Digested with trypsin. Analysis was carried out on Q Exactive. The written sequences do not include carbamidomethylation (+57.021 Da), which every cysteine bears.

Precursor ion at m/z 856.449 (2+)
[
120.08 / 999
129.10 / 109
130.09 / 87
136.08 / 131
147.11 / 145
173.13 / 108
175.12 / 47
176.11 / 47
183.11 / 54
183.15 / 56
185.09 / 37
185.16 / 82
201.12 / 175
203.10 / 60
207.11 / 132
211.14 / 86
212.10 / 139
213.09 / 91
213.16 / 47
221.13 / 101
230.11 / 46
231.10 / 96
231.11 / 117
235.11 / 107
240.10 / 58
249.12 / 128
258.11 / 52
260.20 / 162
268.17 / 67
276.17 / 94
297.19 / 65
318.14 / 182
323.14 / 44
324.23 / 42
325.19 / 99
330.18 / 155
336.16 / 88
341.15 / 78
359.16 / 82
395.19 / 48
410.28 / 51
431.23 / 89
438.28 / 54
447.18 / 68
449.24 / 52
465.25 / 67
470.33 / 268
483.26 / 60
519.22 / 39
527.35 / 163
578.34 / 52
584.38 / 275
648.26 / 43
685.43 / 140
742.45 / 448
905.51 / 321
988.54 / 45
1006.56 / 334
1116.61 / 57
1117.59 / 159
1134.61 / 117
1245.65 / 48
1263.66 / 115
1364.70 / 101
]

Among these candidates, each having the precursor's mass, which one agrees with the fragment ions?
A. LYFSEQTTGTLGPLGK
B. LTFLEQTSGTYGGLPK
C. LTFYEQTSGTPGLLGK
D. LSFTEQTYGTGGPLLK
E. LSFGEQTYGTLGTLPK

Candidate D. Looking at matched b and y ions, we get 4 for A, 1 for B, 4 for C, 14 for D and 3 for E.

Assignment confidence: secure, 99%
Identified fragments:
- 147.11: y1
- 260.20: y2
- 470.33: y4
- 527.35: y5
- 584.38: y6
- 685.43: y7
- 742.45: y8
- 905.51: y9
- 1006.56: y10
- 1134.61: y11
- 1263.66: y12
- 1364.70: y13
- 201.12: b2
- 449.24: b4
- 129.10: y1-H2O
- 130.09: y1-NH3
- 988.54: y10-H2O
- 1116.61: y11-H2O
- 1117.59: y11-NH3
- 1245.65: y12-H2O
- 183.11: b2-H2O
- 330.18: b3-H2O
- 431.23: b4-H2O
- 173.13: a2
- 183.15: internal PL-CO
- 203.10: internal TE-CO
- 207.11: internal SF-CO
- 211.14: internal PL
- 212.10: internal GGP
- 213.09: internal TE-H2O
- 221.13: internal FT-CO
- 230.11: internal QT
- 231.10: internal TE
- 231.11: internal FT-H2O
- 235.11: internal SF
- 240.10: internal EQ-H2O
- 249.12: internal FT
- 258.11: internal EQ
- 268.17: internal GPL
- 318.14: internal SFT-H2O
- 324.23: internal PLL
- 325.19: internal GGPL
- 336.16: internal SFT
- 341.15: internal TEQ-H2O
- 359.16: internal TEQ
- 120.08: imm. F
- 136.08: imm. Y